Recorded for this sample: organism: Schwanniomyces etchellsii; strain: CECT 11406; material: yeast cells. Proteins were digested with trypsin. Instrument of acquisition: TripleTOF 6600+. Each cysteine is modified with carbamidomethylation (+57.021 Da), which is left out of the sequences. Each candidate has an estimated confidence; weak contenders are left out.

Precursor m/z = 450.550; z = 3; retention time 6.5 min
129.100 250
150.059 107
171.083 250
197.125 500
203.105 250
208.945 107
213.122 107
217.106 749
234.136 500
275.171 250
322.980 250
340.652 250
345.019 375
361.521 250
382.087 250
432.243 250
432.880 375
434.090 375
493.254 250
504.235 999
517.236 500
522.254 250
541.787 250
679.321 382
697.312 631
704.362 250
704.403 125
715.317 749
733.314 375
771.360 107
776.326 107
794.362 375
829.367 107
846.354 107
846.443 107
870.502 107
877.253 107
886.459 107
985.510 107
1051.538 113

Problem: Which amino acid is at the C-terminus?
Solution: Lysine, K.

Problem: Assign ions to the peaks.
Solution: 275.17 = y2 +QK; 504.24 = y4 +ND; 704.36 = y6 +SL; 517.24 = b4; 733.31 = b6 +ES; 129.10 = y1-H2O; 715.32 = b6-H2O; 829.37 = b7-NH3

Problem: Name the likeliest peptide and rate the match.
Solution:
  KLCDESLNDQK	near certain

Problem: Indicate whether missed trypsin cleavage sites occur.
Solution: Missed after K1; count 1.

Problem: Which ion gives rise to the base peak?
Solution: You are looking at y4 at m/z 504.235, which corresponds to the last 4 residues (NDQK), charge 1+.

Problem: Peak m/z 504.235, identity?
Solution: What appears at m/z 504.235 is y4, namely the last 4 residues (NDQK), charge 1+.

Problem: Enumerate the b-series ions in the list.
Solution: b4 and b6.